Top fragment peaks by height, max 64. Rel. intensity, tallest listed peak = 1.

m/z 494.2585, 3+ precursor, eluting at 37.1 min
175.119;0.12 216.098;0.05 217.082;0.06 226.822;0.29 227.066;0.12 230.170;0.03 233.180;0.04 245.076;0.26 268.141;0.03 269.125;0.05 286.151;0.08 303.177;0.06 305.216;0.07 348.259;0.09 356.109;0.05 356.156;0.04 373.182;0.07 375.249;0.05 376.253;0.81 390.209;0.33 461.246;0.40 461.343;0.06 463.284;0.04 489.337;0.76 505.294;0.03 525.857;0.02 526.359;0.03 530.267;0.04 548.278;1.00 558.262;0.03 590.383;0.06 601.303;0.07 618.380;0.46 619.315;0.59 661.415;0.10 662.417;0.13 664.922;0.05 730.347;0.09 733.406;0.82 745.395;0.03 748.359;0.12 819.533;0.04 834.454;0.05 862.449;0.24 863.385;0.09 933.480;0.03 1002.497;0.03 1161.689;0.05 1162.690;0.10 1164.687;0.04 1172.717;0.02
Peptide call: [TMTpro]-AIEDEASASQR
Confidence: 0.99
Lower-ranked matches: none close
Calculated mass: 1479.7490 Da | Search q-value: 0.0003 | Protein: Chromosome partition protein Smc (smc, Q6MNS9) | Location: 917-927 | Taxon: Bdellovibrio bacteriovorus | Neutral mass: 1479.754 Da
Ions assigned: 175.119 [y1], 216.098 [internal-SQ], 217.082 [internal-ED-CO], 227.066 [internal-ED-H2O], 245.076 [internal-ED], 286.151 [y2-NH3], 303.177 [y2], 305.216 [intact tag], 348.259 [a1], 373.182 [y3-NH3], 376.253 [b1], 390.209 [y3], 461.246 [y4], 461.343 [a2], 489.337 [b2], 530.267 [y5-H2O], 548.278 [y5], 590.383 [a3], 601.303 [y6-H2O], 618.380 [b3], 619.315 [y6], 730.347 [y7-H2O], 733.406 [b4], 748.359 [y7], 834.454 [a5], 862.449 [b5], 863.385 [y8], 933.480 [b6], 1002.497 [b7-H2O]

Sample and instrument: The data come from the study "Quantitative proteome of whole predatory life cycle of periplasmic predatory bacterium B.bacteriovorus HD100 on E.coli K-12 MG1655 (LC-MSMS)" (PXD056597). Species sampled: Bdellovibrio bacteriovorus HD100. The sample: strain: HD100 and K-12 MG1655; material: cell pellet; genotype: wild type; medium: Ca/HEPES buffer. Digestion of the proteins employed trypsin. MS/MS acquired on Orbitrap Fusion Lumos.